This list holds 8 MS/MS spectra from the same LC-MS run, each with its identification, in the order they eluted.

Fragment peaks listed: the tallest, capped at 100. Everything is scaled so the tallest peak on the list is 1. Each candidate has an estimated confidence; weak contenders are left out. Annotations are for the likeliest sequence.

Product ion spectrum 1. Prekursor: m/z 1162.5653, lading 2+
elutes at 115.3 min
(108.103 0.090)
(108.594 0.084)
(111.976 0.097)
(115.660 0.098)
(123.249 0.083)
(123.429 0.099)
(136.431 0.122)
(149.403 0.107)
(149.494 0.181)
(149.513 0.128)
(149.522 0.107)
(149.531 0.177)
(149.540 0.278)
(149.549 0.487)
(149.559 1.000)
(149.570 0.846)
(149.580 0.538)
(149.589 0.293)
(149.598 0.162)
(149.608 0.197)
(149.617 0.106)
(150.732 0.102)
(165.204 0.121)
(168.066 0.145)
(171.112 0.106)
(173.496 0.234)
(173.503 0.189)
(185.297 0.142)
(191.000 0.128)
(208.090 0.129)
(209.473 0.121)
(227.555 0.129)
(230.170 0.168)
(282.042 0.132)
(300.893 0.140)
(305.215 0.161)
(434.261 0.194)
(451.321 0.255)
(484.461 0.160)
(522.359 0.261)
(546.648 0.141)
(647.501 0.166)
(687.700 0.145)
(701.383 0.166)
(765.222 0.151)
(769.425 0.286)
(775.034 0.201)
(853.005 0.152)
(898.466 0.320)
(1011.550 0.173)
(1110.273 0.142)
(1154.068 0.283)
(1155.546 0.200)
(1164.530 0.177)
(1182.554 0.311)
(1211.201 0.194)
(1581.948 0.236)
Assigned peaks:
m/z 451.321: y1
m/z 522.359: y2
m/z 769.425: y4
m/z 898.466: y5
m/z 1011.550: y6
m/z 434.261: b1
m/z 1182.554: b9
m/z 1164.530: b9-H2O
m/z 1154.068: p-NH3++
m/z 305.215: cleaved tag
Peptide: (tmtpro)-ESTSGDDSVMIEC(cam)SAK(tmtpro) (90%)

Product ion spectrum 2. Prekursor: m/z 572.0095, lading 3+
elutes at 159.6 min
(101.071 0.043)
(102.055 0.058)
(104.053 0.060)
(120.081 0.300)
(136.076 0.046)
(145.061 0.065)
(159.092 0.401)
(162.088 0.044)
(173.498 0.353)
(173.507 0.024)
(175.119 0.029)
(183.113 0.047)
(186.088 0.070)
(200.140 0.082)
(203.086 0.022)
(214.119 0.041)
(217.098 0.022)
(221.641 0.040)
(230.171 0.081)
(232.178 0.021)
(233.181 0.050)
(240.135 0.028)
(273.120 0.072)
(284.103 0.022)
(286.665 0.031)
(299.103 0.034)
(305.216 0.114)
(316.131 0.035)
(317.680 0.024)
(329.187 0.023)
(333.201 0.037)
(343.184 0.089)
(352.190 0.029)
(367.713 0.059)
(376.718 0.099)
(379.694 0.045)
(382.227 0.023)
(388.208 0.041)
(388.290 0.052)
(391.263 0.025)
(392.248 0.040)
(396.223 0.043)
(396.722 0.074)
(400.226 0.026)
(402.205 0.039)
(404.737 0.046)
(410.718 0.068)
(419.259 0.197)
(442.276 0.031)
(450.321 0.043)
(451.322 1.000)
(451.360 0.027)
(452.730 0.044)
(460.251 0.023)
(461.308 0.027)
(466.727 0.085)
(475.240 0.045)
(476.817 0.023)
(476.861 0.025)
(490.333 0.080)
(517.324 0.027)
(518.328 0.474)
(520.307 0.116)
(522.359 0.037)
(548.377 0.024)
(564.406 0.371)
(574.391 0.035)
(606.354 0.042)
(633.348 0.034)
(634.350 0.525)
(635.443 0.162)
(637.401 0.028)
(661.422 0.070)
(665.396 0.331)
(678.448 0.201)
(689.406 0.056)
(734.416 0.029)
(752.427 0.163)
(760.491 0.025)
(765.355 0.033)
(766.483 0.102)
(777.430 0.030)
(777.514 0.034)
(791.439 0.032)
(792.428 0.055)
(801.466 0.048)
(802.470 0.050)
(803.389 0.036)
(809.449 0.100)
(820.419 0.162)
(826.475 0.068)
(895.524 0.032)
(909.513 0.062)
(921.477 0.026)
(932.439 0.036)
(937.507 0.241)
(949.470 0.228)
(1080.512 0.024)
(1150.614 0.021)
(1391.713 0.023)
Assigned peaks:
m/z 451.322: y1
m/z 564.406: y2
m/z 678.448: y3
m/z 777.514: y4
m/z 419.259: b1
m/z 518.328: b2
m/z 665.396: b3
m/z 752.427: b4
m/z 809.449: b5
m/z 937.507: b6
m/z 1150.614: b8
m/z 661.422: y3-NH3
m/z 760.491: y4-NH3
m/z 734.416: b4-H2O
m/z 791.439: b5-H2O
m/z 792.428: b5-NH3
m/z 391.263: a1
m/z 490.333: a2
m/z 637.401: a3
m/z 909.513: a6
m/z 145.061: internal SG
m/z 186.088: internal GQ
m/z 214.119: internal VN
m/z 273.120: internal SGQ
m/z 101.071: Q immonium
m/z 120.081: F immonium
m/z 305.216: cleaved tag
Peptide: (tmtpro)-NVFSGQVNIK(tmtpro) (99%)
Probable co-eluting peptide: (tmtpro)-SQNWEMAIK(tmtpro), 3+, precursor 572.32. Ions: b2 520.307, b3 634.350, y3 635.443, y4 766.483, y5 895.524, b5 949.470, b6 1080.512

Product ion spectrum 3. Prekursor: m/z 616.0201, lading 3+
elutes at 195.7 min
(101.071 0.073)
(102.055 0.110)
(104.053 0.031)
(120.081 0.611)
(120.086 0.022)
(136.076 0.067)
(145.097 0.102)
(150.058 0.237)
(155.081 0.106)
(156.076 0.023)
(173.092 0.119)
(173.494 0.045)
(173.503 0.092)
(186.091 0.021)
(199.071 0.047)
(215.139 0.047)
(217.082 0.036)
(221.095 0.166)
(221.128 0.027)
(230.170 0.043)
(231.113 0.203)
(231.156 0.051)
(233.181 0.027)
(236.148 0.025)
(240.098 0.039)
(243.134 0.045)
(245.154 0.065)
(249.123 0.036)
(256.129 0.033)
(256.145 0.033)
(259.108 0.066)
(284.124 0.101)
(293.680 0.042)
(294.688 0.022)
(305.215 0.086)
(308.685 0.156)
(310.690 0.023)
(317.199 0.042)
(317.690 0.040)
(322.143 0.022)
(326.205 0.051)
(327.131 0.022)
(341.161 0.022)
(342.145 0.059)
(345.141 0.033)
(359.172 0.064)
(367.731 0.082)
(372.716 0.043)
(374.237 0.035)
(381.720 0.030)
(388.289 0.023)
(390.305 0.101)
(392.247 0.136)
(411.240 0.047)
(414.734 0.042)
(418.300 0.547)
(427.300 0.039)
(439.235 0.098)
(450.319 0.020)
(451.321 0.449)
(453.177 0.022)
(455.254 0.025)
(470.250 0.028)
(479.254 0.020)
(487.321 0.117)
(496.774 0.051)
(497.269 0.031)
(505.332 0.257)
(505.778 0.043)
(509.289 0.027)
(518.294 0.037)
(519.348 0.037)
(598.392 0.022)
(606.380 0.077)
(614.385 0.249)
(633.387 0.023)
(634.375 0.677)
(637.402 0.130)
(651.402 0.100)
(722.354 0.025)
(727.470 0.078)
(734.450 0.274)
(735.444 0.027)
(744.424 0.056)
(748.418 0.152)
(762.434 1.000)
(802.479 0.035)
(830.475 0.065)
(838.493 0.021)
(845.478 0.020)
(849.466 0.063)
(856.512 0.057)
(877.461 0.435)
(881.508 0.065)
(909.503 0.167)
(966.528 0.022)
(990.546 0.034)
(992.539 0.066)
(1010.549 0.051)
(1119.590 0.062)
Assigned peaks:
m/z 451.321: y1
m/z 614.385: y2
m/z 727.470: y3
m/z 856.512: y4
m/z 418.300: b1
m/z 519.348: b2
m/z 634.375: b3
m/z 748.418: b4
m/z 877.461: b5
m/z 990.546: b6
m/z 1119.590: b7
m/z 390.305: a1
m/z 606.380: a3
m/z 849.466: a5
m/z 102.055: E immonium
m/z 136.076: Y immonium
m/z 305.215: cleaved tag
Peptide: (tmtpro)-ITDNELELYK(tmtpro) (99%)

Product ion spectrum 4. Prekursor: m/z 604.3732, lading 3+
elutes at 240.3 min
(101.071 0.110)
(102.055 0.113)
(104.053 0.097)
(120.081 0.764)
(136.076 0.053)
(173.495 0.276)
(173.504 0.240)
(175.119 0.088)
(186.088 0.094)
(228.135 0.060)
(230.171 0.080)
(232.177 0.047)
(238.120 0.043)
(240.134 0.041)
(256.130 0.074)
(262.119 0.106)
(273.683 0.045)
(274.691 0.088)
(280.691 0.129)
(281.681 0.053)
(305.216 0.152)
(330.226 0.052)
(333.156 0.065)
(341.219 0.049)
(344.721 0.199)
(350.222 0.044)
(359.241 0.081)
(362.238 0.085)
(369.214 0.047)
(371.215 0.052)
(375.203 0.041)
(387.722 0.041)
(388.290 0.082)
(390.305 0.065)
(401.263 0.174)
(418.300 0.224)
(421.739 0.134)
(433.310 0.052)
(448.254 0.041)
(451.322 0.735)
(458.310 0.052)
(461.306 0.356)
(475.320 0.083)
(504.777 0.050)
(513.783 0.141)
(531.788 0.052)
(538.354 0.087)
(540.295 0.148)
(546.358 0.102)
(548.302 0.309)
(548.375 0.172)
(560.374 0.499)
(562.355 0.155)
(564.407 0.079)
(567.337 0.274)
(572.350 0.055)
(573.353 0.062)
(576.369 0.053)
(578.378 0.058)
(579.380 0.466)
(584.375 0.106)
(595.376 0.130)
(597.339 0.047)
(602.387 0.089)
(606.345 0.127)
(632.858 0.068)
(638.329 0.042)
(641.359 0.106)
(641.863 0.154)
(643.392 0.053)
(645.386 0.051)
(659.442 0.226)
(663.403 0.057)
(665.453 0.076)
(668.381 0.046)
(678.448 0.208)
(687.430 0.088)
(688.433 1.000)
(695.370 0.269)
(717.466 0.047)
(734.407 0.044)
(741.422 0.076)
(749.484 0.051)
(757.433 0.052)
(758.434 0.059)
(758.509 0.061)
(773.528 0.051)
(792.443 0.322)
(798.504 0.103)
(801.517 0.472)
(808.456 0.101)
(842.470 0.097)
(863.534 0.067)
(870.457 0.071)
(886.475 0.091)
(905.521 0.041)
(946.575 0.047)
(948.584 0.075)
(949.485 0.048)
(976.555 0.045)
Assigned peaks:
m/z 451.322: y1
m/z 579.380: y2
m/z 678.448: y3
m/z 749.484: y4
m/z 863.534: y5
m/z 362.238: b1
m/z 461.306: b2
m/z 560.374: b3
m/z 688.433: b4
m/z 801.517: b5
m/z 948.584: b6
m/z 562.355: y2-NH3
m/z 281.681: y2-NH3++
m/z 433.310: a2
m/z 773.528: a5
m/z 333.156: internal FNA
m/z 341.219: internal VQL
m/z 375.203: internal LFN
m/z 101.071: Q immonium
m/z 120.081: F immonium
m/z 305.216: cleaved tag
Peptide: (tmtpro)-GVVQLFNAVQK(tmtpro) (99%)

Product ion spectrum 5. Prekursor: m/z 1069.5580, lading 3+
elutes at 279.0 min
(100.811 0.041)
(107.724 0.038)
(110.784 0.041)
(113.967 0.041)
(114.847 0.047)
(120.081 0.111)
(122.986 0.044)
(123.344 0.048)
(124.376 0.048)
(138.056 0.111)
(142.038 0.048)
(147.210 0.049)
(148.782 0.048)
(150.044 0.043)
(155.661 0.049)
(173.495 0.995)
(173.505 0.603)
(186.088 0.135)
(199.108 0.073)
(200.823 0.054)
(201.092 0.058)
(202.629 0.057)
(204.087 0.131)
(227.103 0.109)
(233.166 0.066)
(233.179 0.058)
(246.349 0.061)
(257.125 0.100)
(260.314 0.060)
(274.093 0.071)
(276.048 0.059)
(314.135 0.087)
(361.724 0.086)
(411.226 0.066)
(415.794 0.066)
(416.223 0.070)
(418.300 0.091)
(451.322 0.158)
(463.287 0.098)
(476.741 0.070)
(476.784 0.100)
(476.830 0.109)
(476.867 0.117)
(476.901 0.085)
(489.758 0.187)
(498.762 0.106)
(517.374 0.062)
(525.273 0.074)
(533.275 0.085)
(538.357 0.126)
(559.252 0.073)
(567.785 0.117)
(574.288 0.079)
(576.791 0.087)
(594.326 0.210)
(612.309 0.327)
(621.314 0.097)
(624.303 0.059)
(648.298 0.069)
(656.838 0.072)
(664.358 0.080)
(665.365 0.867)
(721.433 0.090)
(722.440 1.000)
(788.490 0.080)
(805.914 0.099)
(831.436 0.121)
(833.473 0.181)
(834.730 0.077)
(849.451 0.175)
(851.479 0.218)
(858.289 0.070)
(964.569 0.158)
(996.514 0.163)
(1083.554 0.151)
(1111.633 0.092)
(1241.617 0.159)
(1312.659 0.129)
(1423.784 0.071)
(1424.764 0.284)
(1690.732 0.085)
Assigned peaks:
m/z 451.322: y1
m/z 538.357: y2
m/z 722.440: y4
m/z 361.724: y4++
m/z 851.479: y5
m/z 964.569: y6
m/z 1111.633: y7
m/z 664.358: y9++
m/z 1424.764: y10
m/z 463.287: b2
m/z 594.326: b3
m/z 665.365: b4
m/z 849.451: b6
m/z 996.514: b7
m/z 1083.554: b8
m/z 1241.617: b10
m/z 1312.659: b11
m/z 833.473: y5-H2O
m/z 831.436: b6-H2O
m/z 186.088: internal GQ
m/z 199.108: internal TP
m/z 227.103: internal PE
m/z 257.125: internal AGQ
m/z 314.135: internal PES
m/z 574.288: internal PESFI
m/z 120.081: F immonium
Peptide: (tmtpro)-GTMAPSFSSAAGQLATPESFIEPSSK(tmtpro) (99%)

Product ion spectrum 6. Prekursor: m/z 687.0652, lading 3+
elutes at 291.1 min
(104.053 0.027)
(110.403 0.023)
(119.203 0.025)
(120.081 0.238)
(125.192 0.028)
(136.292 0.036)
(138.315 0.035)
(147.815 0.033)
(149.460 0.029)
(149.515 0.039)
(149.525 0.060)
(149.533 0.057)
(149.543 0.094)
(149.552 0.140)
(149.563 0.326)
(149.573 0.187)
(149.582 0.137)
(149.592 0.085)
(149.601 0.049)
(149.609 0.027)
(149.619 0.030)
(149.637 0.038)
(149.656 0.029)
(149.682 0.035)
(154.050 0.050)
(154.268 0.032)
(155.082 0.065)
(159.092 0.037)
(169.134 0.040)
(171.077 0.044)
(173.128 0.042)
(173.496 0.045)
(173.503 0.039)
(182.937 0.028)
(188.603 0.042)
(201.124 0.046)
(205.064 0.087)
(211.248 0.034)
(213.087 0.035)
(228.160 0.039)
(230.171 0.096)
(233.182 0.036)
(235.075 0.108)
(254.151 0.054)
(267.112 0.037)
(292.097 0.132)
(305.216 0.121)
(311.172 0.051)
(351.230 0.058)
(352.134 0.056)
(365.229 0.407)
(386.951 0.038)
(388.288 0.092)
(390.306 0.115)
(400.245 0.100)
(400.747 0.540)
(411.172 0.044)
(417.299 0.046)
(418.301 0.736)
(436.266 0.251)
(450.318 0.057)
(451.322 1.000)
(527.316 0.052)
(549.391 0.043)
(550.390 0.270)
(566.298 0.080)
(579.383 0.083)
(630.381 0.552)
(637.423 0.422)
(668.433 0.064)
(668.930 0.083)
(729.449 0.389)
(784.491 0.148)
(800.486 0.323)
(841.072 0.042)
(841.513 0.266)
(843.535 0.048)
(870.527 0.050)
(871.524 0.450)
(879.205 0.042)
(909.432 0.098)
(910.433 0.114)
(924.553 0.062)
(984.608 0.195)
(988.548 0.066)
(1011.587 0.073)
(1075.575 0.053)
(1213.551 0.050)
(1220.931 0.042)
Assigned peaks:
m/z 451.322: y1
m/z 550.390: y2
m/z 637.423: y3
m/z 784.491: y4
m/z 841.513: y5
m/z 988.548: y6
m/z 1075.575: y7
m/z 418.301: b1
m/z 630.381: b3
m/z 729.449: b4
m/z 800.486: b5
m/z 871.524: b6
m/z 984.608: b7
m/z 924.553: y6-CH4SO
m/z 1011.587: y7-CH4SO
m/z 390.306: a1
m/z 843.535: a6
m/z 173.128: internal LS-CO
m/z 201.124: internal LS
m/z 205.064: internal M(ox)G
m/z 213.087: internal PD
m/z 235.075: internal SM(ox)
m/z 292.097: internal SM(ox)G
m/z 352.134: internal M(ox)GF
m/z 104.053: M immonium
m/z 120.081: F immonium
m/z 305.216: cleaved tag
Peptide: (tmtpro)-IPDVAALSM(ox)GFSVK(tmtpro) (99%)

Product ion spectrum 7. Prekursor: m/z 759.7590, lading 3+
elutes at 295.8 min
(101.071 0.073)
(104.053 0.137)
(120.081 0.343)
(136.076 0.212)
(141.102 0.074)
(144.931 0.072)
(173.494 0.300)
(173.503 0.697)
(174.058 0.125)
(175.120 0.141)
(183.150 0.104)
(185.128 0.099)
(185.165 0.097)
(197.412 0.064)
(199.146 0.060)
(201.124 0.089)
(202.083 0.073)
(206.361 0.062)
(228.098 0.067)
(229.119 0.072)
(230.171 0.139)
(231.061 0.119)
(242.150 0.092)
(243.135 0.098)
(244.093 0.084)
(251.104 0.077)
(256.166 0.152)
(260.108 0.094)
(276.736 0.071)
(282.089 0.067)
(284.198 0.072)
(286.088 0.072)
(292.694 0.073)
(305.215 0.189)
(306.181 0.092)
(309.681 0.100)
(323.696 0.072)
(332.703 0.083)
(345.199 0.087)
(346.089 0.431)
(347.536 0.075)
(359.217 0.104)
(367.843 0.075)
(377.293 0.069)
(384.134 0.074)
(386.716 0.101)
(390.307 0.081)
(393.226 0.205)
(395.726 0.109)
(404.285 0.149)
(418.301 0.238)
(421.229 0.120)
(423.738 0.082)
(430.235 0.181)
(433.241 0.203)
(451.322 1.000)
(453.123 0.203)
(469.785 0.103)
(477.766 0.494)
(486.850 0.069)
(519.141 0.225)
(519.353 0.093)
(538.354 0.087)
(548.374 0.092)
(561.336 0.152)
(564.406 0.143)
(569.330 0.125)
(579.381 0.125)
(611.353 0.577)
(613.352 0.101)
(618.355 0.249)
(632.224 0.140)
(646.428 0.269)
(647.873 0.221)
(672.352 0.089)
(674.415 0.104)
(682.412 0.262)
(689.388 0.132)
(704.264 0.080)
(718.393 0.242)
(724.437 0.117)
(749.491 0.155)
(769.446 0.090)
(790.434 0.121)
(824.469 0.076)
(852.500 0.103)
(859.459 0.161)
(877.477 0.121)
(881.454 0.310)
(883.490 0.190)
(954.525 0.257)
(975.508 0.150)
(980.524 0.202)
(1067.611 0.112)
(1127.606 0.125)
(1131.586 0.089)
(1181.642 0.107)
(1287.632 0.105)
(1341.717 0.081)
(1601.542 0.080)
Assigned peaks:
m/z 451.322: y1
m/z 611.353: y2
m/z 306.181: y2++
m/z 724.437: y3
m/z 852.500: y4
m/z 569.330: b2
m/z 682.412: b3
m/z 769.446: b4
m/z 883.490: b5
m/z 954.525: b6
m/z 1067.611: b7
m/z 689.388: y9-NH3++
m/z 101.071: Q immonium
m/z 104.053: M immonium
m/z 136.076: Y immonium
m/z 305.215: cleaved tag
Peptide: (tmtpro)-YTISNALNLMQIC(cam)K(tmtpro) (99%)

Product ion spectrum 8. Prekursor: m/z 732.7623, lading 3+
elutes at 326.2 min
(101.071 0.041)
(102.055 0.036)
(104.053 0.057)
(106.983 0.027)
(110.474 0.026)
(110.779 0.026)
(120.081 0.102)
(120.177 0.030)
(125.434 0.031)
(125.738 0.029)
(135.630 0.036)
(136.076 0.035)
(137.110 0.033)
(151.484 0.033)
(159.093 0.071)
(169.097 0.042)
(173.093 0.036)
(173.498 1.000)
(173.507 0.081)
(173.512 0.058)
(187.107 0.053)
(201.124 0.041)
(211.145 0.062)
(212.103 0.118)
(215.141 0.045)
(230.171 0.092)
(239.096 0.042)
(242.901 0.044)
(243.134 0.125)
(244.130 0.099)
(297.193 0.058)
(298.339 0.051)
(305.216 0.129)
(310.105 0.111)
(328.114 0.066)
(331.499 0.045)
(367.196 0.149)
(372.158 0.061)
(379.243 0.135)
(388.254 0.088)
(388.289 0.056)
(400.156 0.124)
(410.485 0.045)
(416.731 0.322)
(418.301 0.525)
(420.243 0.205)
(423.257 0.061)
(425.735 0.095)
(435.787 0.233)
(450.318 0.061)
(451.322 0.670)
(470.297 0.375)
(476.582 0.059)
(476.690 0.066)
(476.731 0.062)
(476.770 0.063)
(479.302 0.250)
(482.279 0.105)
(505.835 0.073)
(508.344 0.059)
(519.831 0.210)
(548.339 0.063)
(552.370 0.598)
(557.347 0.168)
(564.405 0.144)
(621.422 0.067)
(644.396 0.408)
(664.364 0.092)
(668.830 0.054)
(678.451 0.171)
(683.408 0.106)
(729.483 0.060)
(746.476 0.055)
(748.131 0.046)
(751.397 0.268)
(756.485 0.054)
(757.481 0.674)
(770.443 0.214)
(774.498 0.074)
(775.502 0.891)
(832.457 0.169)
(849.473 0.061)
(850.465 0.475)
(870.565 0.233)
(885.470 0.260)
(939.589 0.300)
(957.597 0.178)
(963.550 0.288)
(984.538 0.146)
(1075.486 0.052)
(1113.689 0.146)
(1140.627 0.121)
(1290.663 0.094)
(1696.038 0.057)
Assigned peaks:
m/z 451.322: y1
m/z 552.370: y2
m/z 683.408: y3
m/z 770.443: y4
m/z 885.470: y5
m/z 984.538: y6
m/z 1140.627: y8
m/z 418.301: b1
m/z 644.396: b3
m/z 757.481: b4
m/z 870.565: b5
m/z 957.597: b6
m/z 1113.689: b8
m/z 939.589: b6-H2O
m/z 729.483: a4
m/z 244.130: internal SVG
m/z 102.055: E immonium
m/z 104.053: M immonium
m/z 305.216: cleaved tag
Peptide: (tmtpro)-IPELLSVGVVDSMTK(tmtpro) (90%)

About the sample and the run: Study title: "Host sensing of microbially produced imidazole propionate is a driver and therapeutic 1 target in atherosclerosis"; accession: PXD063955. The sample was sourced from Mus musculus. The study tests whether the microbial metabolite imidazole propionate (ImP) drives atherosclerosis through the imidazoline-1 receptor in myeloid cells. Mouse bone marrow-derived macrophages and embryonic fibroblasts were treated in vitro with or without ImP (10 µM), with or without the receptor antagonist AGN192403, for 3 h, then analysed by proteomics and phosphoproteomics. The protease used was trypsin. MS/MS on Orbitrap Fusion, fragmentation by HCD.